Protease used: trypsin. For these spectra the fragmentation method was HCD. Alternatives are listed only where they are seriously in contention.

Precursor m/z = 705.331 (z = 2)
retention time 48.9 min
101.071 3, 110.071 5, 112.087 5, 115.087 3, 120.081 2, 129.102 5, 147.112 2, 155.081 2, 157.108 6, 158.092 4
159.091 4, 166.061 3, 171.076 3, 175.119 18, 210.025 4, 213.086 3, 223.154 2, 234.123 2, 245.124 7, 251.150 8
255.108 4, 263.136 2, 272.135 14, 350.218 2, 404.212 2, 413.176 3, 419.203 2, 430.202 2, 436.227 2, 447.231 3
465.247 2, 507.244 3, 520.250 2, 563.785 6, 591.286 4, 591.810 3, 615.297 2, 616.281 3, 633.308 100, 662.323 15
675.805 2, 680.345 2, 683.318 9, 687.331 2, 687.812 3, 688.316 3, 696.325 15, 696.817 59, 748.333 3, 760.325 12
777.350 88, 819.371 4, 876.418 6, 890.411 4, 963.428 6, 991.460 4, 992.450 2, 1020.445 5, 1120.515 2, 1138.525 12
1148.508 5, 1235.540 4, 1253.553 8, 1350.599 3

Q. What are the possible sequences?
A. RN(deam)FTAADWGQSR
Confidence: 0.99

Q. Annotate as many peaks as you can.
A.
- 101.071: imm Q
- 112.087: imm R-NH3
- 120.081: imm F
- 157.108: y1-H2O
- 158.092: y1-NH3
- 159.091: imm W
- 175.119: y1
- 245.124: y2-NH3
- 255.108: b2-NH3
- 272.135: b2
- 419.203: b3
- 430.202: y4-NH3
- 447.231: y4
- 520.250: b4
- 591.286: b5
- 615.297: y5-H2O
- 616.281: y5-NH3
- 633.308: y5
- 662.323: b6
- 696.325: precursor-H2O^2
- 696.817: precursor-NH3^2
- 748.333: y6
- 760.325: b7-NH3
- 777.350: b7
- 819.371: y7
- 890.411: y8
- 963.428: b8
- 991.460: y9
- 992.450: a9
- 1020.445: b9
- 1120.515: y10-H2O
- 1138.525: y10
- 1148.508: b10
- 1235.540: b11
- 1253.553: y11

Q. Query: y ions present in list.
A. y1, y4, y5, y6, y7, y8, y9, y10 and y11.

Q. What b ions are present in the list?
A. b2, b3, b4, b5, b6, b7, b8, b9, b10 and b11.

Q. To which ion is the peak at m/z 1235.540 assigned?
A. mz=1235.540; ion=b11; description=the first 11 residues (RNFTAADWGQS), charge 1+